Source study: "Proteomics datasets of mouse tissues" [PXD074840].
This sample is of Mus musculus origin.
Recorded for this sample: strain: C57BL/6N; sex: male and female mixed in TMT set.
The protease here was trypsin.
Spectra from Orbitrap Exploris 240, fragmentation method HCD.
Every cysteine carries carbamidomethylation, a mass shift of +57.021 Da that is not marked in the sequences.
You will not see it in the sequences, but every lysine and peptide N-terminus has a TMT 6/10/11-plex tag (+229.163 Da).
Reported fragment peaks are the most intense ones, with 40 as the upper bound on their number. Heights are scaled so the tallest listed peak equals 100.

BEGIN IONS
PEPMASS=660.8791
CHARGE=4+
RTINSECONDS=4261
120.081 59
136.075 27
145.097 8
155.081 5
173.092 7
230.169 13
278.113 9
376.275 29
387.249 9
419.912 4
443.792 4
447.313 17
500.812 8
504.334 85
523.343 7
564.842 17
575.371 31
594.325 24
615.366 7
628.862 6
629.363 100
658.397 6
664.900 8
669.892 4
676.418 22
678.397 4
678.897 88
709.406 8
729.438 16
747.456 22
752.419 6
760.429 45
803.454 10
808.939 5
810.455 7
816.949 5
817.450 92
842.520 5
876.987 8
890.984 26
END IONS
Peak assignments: {"120.081": "imm(F)", "136.075": "imm(Y)", "145.097": "AT-CO internal", "155.081": "AT-H2O internal", "173.092": "AT internal", "230.169": "cleaved tag", "278.113": "YN internal", "376.275": "y1", "387.249": "b3²⁺", "443.792": "b4²⁺", "447.313": "y2", "500.812": "b5²⁺", "504.334": "y3", "564.842": "b6²⁺", "575.371": "y4", "629.363": "b7²⁺", "669.892": "b8-H2O²⁺", "676.418": "y5", "678.897": "b8²⁺", "729.438": "y6-H2O", "747.456": "y6", "760.429": "b9²⁺", "808.939": "b10-NH3²⁺", "817.450": "b10²⁺", "890.984": "b11²⁺"}
Call: AKDINQEVYNFLATAGAK
Chance of being right: 99%
Alternatives: n/a
Modified residues: only the fixed ones; Elemental formula: C111[13C]12H197N26[15N]3O34; Bonds covered: 15 of 17; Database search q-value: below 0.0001; From protein: Aconitate hydratase, mitochondrial (Aco2, Q99KI0); Position in protein: 143-160; Protein's organism: Mus musculus; Neutral mass: 2639.487 Da; Order not shown by the fragments: A1-D3